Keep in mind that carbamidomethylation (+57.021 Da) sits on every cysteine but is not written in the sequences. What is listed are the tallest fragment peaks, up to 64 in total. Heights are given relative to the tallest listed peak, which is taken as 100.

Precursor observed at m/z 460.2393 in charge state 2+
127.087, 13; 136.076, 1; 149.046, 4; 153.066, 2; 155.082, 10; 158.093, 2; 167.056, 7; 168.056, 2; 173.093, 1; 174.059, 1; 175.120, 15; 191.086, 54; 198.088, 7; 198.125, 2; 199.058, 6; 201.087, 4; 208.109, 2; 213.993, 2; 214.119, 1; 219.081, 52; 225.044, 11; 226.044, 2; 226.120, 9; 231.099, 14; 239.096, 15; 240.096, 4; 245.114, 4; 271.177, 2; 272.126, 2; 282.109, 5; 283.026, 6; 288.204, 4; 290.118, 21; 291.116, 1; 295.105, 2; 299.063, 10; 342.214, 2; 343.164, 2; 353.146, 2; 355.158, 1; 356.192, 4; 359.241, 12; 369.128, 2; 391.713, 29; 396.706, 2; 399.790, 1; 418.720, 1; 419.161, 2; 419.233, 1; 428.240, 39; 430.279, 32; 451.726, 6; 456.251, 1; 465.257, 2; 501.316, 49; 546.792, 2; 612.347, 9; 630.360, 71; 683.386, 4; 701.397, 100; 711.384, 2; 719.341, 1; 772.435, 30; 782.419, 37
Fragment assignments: 175.120 (y1 +R); 288.204 (y2 +L); 359.241 (y3 +A); 430.279 (y4 +A); 501.316 (y5 +A); 630.360 (y6 +E); 701.397 (y7 +A); 772.435 (y8 +A); 219.081 (b2 +M[+15.9949]A); 290.118 (b3 +A); 419.161 (b4 +E); 158.093 (y1-NH3); 271.177 (y2-NH3); 342.214 (y3-NH3); 612.347 (y6-H2O); 683.386 (y7-H2O); 155.082 (b2-CH4SO); 226.120 (b3-CH4SO); 191.086 (a2); 428.240 (precursor-CH4SO++); 451.726 (precursor-NH3++); 173.093 (internal AE-CO); 201.087 (internal AE); 214.119 (internal AAA); 272.126 (internal AAE); 343.164 (internal AAEA)
Best match: M[+15.9949]AAEAAALR
Estimated confidence: 99%
PTMs: oxidation on M1 | Molecular formula: C37H66N12O13S | Calculated mass: 918.4593 Da | Error: +5.2 ppm | Explained intensity: 72% | Backbone bonds with an ion: 8 of 8 | From protein: Bis(5'-adenosyl)-triphosphatase (FHIT, P49789) | Organism: Homo sapiens | Residues the ladder does not order: none

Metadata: The sample material stems from Homo sapiens. The method of fragmentation was HCD.